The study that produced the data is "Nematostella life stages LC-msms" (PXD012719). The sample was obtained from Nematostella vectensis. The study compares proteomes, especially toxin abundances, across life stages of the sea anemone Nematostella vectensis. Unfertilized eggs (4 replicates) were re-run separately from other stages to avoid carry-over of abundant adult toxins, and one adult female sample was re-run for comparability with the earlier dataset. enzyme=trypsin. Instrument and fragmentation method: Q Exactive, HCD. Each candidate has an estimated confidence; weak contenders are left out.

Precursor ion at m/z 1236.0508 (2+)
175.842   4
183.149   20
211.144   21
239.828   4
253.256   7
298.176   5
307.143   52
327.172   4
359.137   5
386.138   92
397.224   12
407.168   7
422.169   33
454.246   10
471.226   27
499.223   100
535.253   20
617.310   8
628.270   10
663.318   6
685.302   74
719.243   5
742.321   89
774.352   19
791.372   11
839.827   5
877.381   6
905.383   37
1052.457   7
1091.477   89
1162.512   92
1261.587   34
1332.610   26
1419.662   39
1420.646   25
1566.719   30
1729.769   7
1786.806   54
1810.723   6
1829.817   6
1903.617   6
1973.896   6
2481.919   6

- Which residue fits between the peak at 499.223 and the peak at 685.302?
  Observed 186.079, residue mass 186.079, matched to tryptophan (W).

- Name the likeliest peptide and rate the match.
  (ac)-MDPLWGYFSAVAGQDQQIDC(cam)K
Confidence: 0.99

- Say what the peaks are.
  307.143 (y(2)) | 422.169 (y(3)) | 535.253 (y(4)) | 663.318 (y(5)) | 791.372 (y(6)) | 1091.477 (y(9)) | 1162.512 (y(10)) | 1261.587 (y(11)) | 1332.610 (y(12)) | 1419.662 (y(13)) | 1566.719 (y(14)) | 1729.769 (y(15)) | 1786.806 (y(16)) | 386.138 (b(3)) | 499.223 (b(4)) | 685.302 (b(5)) | 742.321 (b(6)) | 905.383 (b(7)) | 1052.457 (b(8)) | 774.352 (y(6)-NH3) | 471.226 (a(4)) | 183.149 (int(PL-CO)) | 211.144 (int(PL)) | 397.224 (int(PLW)) | 407.168 (int(WGY)) | 454.246 (int(PLWG)) | 617.310 (int(PLWGY))

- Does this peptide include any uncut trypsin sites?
  None were missed.

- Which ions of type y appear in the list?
  y2, y3, y4, y5, y6, y9, y10, y11, y12, y13, y14, y15 and y16.

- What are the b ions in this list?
  b3, b4, b5, b6, b7 and b8.